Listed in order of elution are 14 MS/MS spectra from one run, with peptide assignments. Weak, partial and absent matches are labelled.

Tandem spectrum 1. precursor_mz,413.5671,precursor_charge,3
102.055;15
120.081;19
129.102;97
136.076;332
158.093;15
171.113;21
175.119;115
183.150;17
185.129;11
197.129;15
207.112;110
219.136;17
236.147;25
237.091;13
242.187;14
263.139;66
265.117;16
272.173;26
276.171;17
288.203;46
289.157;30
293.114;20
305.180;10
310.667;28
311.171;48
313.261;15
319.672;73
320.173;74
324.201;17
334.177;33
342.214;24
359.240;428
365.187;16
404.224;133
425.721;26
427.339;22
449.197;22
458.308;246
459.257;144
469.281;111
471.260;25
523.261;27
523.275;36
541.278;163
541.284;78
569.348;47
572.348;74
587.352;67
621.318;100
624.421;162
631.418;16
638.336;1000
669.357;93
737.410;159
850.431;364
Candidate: no peptide assigned

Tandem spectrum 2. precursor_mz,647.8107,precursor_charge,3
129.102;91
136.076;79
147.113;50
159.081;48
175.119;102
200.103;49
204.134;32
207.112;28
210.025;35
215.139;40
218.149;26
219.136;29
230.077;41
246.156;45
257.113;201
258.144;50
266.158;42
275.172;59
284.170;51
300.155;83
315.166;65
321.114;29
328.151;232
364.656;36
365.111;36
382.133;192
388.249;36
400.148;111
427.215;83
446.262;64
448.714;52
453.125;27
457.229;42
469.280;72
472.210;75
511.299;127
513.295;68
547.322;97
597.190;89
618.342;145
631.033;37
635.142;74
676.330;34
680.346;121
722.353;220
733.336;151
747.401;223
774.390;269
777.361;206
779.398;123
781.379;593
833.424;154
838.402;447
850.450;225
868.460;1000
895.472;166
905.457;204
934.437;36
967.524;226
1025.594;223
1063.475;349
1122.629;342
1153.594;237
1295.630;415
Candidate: unidentified

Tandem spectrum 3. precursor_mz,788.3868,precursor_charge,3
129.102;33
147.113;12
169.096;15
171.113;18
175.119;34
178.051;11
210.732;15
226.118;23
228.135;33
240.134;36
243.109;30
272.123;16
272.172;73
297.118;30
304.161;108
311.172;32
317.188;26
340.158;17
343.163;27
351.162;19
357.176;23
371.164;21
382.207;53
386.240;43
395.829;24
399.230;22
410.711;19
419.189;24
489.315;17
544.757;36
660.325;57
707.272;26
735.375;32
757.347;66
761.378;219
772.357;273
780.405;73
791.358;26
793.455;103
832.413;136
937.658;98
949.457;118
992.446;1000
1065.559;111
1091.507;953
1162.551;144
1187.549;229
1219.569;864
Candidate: unidentified

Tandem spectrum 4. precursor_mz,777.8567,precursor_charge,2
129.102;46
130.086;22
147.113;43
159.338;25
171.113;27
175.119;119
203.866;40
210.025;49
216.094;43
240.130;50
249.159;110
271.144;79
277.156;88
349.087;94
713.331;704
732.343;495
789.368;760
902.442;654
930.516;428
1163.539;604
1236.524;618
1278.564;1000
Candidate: no reliable match

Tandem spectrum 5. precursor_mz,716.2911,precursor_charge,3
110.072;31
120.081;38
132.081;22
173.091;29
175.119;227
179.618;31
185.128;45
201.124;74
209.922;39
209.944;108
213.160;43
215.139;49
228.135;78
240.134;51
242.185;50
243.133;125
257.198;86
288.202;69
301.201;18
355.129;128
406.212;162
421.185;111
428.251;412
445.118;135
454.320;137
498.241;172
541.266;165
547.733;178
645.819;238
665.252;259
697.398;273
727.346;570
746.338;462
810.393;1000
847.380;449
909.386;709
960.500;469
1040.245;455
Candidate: unknown

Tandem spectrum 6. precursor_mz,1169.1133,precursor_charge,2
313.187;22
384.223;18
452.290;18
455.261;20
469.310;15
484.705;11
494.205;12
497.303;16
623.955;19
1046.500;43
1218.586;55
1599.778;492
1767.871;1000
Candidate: not identified

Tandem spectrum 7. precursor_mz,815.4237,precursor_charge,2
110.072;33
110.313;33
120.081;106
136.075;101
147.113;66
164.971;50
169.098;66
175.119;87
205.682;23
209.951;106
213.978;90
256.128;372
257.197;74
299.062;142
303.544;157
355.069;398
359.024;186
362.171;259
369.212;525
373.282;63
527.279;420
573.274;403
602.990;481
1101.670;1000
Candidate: unassigned

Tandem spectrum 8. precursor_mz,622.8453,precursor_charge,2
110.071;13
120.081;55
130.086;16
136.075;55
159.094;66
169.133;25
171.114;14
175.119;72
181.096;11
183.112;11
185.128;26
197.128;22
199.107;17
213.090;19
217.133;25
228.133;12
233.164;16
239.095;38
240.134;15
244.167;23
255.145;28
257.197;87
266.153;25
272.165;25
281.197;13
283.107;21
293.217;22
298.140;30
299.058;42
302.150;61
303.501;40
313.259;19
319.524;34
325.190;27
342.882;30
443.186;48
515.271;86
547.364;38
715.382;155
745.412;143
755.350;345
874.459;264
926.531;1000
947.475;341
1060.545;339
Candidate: LASVESELGALR 0.55
Assigned peaks: 1060.55 y10, 874.46 y8, 745.41 y7, 175.12 y1, 185.13 b2, 272.17 b3, 244.17 a3

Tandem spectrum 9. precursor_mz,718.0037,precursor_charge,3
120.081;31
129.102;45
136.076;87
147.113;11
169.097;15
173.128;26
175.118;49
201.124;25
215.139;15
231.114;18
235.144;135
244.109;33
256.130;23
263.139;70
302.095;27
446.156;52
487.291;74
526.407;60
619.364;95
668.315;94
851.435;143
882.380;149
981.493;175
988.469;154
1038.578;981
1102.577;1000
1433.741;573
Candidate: none found

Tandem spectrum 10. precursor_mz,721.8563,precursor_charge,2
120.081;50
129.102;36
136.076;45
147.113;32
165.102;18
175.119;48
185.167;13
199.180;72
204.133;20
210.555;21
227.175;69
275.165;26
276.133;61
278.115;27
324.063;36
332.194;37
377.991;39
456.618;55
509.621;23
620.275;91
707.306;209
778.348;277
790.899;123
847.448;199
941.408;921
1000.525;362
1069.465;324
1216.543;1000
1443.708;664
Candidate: unassigned

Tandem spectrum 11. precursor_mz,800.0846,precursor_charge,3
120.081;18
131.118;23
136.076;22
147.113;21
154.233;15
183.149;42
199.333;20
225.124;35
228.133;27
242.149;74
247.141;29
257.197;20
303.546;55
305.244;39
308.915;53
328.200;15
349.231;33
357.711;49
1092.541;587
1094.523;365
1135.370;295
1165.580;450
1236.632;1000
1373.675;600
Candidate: LQELNTGVAVHAASGELTDAFVR 0.60
Assigned peaks: 1236.63 y12, 1373.68 y13, 1165.58 y11, 242.15 b2, 225.12 b2-NH3, 228.13 internal LN, 120.08 imm(F)

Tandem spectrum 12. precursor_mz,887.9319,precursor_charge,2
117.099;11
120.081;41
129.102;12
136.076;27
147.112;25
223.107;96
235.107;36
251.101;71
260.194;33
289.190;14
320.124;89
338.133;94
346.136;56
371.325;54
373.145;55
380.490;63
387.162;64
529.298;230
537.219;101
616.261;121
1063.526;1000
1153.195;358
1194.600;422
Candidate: SYSFVQFQNVEDAIK 0.75
Assigned peaks: 1063.53 y9, 223.11 a2, 338.13 b3, 320.12 b3-H2O, 251.10 b2, 120.08 imm(F), 235.11 internal SF, 260.19 y2, 136.08 imm(Y), 147.11 y1, 129.10 y1-H2O

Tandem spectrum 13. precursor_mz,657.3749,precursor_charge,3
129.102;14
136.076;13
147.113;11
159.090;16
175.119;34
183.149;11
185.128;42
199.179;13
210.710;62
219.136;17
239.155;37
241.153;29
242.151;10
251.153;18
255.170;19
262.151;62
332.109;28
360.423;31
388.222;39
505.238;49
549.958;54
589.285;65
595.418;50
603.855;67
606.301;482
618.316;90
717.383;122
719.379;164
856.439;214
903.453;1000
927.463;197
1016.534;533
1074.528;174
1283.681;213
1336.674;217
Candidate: unassigned

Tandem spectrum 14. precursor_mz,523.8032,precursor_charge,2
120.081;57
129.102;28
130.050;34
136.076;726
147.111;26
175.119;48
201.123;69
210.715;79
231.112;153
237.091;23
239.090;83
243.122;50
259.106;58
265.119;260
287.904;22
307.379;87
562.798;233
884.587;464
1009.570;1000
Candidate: unassigned

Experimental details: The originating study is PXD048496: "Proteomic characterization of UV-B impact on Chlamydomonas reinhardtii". Biological source: Chlamydomonas reinhardtii. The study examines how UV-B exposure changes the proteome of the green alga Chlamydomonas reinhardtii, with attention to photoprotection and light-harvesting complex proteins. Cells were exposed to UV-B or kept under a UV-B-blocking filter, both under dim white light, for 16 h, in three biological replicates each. The proteins underwent trypsin digestion. The measurements were made on Q Exactive HF.